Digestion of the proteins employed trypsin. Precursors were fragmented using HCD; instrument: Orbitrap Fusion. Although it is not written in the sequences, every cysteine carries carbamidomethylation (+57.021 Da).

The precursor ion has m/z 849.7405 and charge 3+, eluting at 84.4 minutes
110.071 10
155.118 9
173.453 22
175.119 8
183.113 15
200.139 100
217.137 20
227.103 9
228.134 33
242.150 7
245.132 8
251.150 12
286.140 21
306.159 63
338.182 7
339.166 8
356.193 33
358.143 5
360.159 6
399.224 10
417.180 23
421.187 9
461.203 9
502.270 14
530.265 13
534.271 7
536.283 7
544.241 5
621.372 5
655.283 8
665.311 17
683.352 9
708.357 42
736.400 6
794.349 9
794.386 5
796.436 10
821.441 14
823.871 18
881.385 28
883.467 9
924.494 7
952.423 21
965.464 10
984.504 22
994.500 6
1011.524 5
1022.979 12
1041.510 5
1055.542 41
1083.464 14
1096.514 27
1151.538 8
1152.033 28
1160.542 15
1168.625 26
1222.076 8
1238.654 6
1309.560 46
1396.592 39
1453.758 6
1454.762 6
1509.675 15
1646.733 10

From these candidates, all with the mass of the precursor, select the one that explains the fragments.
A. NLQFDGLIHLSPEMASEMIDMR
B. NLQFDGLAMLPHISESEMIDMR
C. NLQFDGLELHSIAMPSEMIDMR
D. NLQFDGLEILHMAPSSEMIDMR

Answer A: NLQFDGLIHLSPEMASEMIDMR. b and y ions matched: 22 for A, 13 for B, 13 for C and 13 for D.

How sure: secure, 99%
Explained peaks: 175.12 (y1), 306.16 (y2), 421.19 (y3), 534.27 (y4), 665.31 (y5), 794.35 (y6), 881.39 (y7), 952.42 (y8), 1083.46 (y9), 1309.56 (y11), 655.28 (y11++), 1396.59 (y12), 1509.68 (y13), 1646.73 (y14), 823.87 (y14++), 965.46 (y17++), 1022.98 (y18++), 1096.51 (y19++), 1160.54 (y20++), 228.13 (b2), 356.19 (b3), 1238.65 (b11), 1151.54 (y20-H2O++), 1152.03 (y20-NH3++), 338.18 (b3-H2O), 339.17 (b3-NH3), 883.47 (b8-H2O), 200.14 (a2), 217.14 (int MI-CO), 227.10 (int PE), 242.15 (int LQ), 245.13 (int MI), 251.15 (int IH), 286.14 (int DGL), 358.14 (int PEM), 360.16 (int MID), 399.22 (int DGLI), 461.20 (int SEMI), 110.07 (imm(H))